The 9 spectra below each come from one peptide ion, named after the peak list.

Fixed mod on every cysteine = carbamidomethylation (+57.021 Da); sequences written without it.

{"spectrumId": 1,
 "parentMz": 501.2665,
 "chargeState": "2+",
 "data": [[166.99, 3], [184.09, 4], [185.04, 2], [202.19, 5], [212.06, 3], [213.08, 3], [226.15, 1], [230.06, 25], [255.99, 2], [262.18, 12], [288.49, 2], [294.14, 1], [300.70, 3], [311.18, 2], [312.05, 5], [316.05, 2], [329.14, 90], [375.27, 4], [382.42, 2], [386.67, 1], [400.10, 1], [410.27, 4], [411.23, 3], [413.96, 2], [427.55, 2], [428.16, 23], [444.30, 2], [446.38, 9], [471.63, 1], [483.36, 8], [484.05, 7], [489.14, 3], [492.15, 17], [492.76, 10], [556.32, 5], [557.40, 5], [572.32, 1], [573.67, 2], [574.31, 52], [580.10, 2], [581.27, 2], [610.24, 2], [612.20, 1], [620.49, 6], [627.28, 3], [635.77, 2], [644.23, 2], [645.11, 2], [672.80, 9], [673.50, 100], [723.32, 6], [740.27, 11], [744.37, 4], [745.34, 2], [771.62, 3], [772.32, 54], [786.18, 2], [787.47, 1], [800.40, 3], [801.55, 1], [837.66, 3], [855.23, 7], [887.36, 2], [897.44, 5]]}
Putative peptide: NDVVQALDK (confidence 0.99)
Peak identities: 673.50 (y6) | 329.14 (b3) | 772.32 (y7) | 574.31 (y5) | 230.06 (b2) | 428.16 (b4) | 492.15 (precursor-18^2) | 262.18 (y2) | 740.27 (b7) | 446.38 (y4) | 855.23 (b8) | 723.32 (b7-17) | 202.19 (a2) | 557.40 (y5-17) | 312.05 (b3-17) | 410.27 (b4-18) | 375.27 (y3) | 212.06 (b2-18) | 627.28 (b6) | 887.36 (y8)

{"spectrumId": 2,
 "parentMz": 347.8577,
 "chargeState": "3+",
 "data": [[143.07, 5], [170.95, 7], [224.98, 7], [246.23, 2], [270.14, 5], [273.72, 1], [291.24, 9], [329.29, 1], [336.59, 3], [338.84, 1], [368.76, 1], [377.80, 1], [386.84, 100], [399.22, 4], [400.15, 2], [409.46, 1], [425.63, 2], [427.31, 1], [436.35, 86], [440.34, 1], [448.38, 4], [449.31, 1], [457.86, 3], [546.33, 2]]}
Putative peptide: GLVPEHHPR (confidence 0.98)
Peak identities: 386.84 (y6^2) | 436.35 (y7^2) | 291.24 (y7^3) | 170.95 (b2) | 143.07 (a2) | 270.14 (b3)

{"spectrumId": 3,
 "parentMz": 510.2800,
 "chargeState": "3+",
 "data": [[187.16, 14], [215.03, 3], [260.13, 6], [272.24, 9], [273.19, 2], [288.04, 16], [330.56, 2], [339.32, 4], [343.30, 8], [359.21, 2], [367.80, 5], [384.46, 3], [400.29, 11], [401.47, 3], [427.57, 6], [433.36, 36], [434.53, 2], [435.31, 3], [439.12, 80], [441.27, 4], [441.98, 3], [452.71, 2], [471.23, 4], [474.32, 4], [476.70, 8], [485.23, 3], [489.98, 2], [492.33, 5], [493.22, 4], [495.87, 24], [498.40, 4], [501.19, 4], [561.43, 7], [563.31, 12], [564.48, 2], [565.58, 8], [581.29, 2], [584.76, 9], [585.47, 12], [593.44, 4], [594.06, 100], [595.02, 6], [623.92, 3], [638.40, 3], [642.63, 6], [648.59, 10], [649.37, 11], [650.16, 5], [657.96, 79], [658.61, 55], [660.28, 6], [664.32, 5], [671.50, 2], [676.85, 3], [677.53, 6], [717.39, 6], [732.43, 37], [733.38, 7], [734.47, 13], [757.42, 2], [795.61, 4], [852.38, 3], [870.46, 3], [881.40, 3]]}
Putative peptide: TLKGTFFGNYKPR (confidence 0.99)
Peak identities: 594.06 (y10^2) | 439.12 (y11^3) | 657.96 (y11^2) | 187.16 (a2) | 734.47 (y6) | 563.31 (y4) | 400.29 (y3 or b4) | 584.76 (y10-18^2) | 272.24 (y2) | 565.58 (y9^2 or b10^2) | 343.30 (b3) | 677.53 (y5) | 367.80 (y6^2) | 441.27 (y7^2) | 795.61 (b7) | 564.48 (y4 isotope)

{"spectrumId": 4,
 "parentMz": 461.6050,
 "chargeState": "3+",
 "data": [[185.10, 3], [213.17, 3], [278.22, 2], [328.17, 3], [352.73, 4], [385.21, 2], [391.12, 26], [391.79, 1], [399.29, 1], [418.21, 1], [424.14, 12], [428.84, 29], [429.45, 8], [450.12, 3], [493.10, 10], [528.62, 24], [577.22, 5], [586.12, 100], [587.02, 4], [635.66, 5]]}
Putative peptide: LVDAKPPPRHPR (confidence 0.90)
Peak identities: 586.12 (y10^2) | 428.84 (y7^2) | 391.12 (y10^3 or y3-18) | 528.62 (y9^2) | 424.14 (y11^3) | 493.10 (y8^2) | 635.66 (y11^2) | 185.10 (a2) | 213.17 (b2) | 328.17 (b3) | 399.29 (b4)

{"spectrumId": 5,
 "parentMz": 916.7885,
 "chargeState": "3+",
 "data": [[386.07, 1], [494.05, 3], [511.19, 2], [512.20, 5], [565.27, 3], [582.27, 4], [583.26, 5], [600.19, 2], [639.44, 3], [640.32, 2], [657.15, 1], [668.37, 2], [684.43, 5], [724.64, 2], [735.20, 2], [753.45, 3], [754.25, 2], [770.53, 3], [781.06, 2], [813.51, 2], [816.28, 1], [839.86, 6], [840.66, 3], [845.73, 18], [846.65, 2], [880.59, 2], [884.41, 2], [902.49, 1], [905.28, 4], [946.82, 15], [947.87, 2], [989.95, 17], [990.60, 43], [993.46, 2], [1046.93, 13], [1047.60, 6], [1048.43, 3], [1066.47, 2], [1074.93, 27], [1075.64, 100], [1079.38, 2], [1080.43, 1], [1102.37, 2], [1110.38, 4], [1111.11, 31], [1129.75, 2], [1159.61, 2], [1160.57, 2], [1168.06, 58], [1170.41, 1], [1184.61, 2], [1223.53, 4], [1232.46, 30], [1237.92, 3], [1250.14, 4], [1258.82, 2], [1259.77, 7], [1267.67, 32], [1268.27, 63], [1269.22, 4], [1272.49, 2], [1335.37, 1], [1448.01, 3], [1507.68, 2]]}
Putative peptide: TLAENAGLSAMEIISSLYAEHAGGNTK (confidence 0.99)
Peak identities: 1168.06 (y23^2) | 1267.67 (y25^2) | 1232.46 (y24^2) | 1074.93 (y21^2) | 845.73 (y16^2 or y25^3) | 989.95 (y19^2) | 946.82 (y18^2) | 1046.93 (y20^2) | 1047.60 (y10) | 684.43 (y7) | 770.53 (b8) | 639.44 (b7-18) | 753.45 (b8-17) | 1048.43 (y10 isotope) | 884.41 (y9) | 600.19 (b6) | 754.25 (b8-17 isotope) | 640.32 (b7-18 isotope)

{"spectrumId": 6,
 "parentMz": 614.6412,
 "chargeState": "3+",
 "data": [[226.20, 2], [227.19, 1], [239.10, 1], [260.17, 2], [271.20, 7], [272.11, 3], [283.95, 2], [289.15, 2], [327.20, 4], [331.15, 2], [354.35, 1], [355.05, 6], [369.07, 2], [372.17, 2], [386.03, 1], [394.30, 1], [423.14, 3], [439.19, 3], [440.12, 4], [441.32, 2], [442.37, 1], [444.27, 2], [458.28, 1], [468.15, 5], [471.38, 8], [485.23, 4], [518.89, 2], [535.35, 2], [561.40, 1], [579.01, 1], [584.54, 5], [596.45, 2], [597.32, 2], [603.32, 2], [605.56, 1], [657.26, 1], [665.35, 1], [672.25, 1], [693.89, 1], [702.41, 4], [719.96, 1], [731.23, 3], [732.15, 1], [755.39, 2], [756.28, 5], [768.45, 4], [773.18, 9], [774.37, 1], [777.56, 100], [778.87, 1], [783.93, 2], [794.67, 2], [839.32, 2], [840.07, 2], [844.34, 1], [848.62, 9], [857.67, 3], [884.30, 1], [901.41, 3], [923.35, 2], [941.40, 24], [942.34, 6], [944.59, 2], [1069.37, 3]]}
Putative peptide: CKPQCVKPLYEYEK (confidence 0.99)
Peak identities: 777.56 (y12^2) | 941.40 (y7) | 773.18 (b6) | 848.62 (b13^2) | 471.38 (y7^2) | 942.34 (y7 isotope) | 756.28 (b6-17) | 702.41 (b11^2) | 768.45 (y12-18^2) | 901.41 (b7) | 439.19 (y3) | 1069.37 (y8) | 731.23 (y5) | 289.15 (b2) | 839.32 (b13-18^2) | 732.15 (y5 isotope) | 774.37 (b6 isotope)

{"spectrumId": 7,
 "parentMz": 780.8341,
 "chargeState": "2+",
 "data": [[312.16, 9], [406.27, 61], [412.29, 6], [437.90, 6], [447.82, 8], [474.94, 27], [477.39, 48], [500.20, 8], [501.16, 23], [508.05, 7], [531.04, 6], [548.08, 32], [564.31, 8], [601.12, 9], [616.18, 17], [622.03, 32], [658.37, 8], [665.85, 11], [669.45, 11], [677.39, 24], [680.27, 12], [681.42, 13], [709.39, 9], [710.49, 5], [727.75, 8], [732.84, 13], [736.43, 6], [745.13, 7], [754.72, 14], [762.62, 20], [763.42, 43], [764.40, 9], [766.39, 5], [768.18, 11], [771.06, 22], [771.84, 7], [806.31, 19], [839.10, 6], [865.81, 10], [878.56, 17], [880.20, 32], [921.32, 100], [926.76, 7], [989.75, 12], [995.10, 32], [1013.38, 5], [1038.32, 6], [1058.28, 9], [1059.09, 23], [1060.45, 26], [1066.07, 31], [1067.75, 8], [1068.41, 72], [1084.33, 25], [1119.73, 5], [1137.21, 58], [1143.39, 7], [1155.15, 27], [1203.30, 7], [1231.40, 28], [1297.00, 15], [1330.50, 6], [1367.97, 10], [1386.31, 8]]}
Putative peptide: ETVYFDEEAACAR (confidence 0.99)
Peak identities: 921.32 (y8) | 1068.41 (y9) | 406.27 (y3) | 477.39 (y4) | 548.08 (y5) | 1231.40 (y10) | 1084.33 (b9) | 677.39 (y6) | 806.31 (y7) | 616.18 (y10^2) | 665.85 (y11^2) | 312.16 (b3-18) | 1386.31 (b12) | 1330.50 (y11) | 1013.38 (b8)

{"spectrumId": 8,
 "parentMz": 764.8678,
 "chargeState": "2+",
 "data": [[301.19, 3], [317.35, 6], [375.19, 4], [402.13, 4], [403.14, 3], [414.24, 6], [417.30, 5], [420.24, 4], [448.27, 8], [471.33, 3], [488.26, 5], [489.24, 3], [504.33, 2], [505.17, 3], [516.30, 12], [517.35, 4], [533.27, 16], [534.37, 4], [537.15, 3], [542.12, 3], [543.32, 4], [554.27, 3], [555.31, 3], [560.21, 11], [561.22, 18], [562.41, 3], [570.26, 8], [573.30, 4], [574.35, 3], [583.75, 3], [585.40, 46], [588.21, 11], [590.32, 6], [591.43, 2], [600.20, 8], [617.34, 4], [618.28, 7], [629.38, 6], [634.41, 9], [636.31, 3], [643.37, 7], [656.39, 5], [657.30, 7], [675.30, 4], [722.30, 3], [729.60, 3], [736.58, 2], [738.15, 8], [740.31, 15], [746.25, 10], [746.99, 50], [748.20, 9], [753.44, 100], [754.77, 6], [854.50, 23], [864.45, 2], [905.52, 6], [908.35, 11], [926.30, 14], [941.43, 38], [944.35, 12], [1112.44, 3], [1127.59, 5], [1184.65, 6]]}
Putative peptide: GWTGWSTPAPANQR (confidence 0.99)
Peak identities: 753.44 (y7) | 585.40 (y5) | 941.43 (y9) | 854.50 (y8) | 926.30 (b9-18) | 944.35 (b9) | 560.21 (a5) | 588.21 (b5) | 634.41 (y12-18^2) | 570.26 (b5-18) | 657.30 (b6-18) | 1184.65 (y11) | 488.26 (y4) | 417.30 (y3) | 1127.59 (y10) | 656.39 (y6) | 675.30 (b6) | 402.13 (b4) | 1112.44 (b11)

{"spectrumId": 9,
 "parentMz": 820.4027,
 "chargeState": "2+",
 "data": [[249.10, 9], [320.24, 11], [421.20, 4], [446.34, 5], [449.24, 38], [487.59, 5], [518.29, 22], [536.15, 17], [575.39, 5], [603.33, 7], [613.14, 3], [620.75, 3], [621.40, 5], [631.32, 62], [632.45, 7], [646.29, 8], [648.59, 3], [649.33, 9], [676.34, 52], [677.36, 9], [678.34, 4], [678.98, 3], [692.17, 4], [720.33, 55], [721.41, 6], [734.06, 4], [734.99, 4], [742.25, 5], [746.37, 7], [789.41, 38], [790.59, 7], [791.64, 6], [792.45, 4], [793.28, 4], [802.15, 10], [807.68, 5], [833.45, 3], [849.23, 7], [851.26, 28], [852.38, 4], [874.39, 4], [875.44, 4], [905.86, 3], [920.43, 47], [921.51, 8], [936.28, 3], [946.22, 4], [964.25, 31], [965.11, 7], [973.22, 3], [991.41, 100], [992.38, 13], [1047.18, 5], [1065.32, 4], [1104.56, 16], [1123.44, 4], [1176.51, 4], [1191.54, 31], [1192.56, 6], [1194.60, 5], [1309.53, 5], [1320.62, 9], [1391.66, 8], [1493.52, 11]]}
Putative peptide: [Gln->pyro-Glu]-QHAESIAMITEDLAK (confidence 0.99)
Peak identities: 991.41 (y9) | 631.32 (b6-18) | 720.33 (b7) | 676.34 (y6) | 920.43 (y8) | 449.24 (b4) | 789.41 (y7) | 1191.54 (y11) | 964.25 (b9) | 851.26 (b8) | 518.29 (b5-18) | 536.15 (b5) | 1104.56 (y10) | 992.38 (y9 isotope) | 1493.52 (b14) | 320.24 (b3) | 1320.62 (y12) | 249.10 (b2) | 649.33 (b6) | 677.36 (y6 isotope) | 1391.66 (y13) | 921.51 (y8 isotope) | 965.11 (b9 isotope) | 632.45 (b6-18 isotope) | 790.59 (y7 isotope) | 1192.56 (y11 isotope) | 721.41 (b7 isotope) | 1309.53 (b12) | 621.40 (a6) | 575.39 (y5) | 446.34 (y4) | 1194.60 (b11) | 852.38 (b8 isotope) | 1065.32 (b10) | 1176.51 (b11-18) | 421.20 (a4) | 833.45 (b8-18)

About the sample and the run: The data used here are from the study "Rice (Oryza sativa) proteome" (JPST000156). The sample derives from Oryza sativa. Proteins were digested with trypsin. MS used: LTQ Orbitrap. Low-resolution MS/MS; allow 0.5 m/z on fragment masses.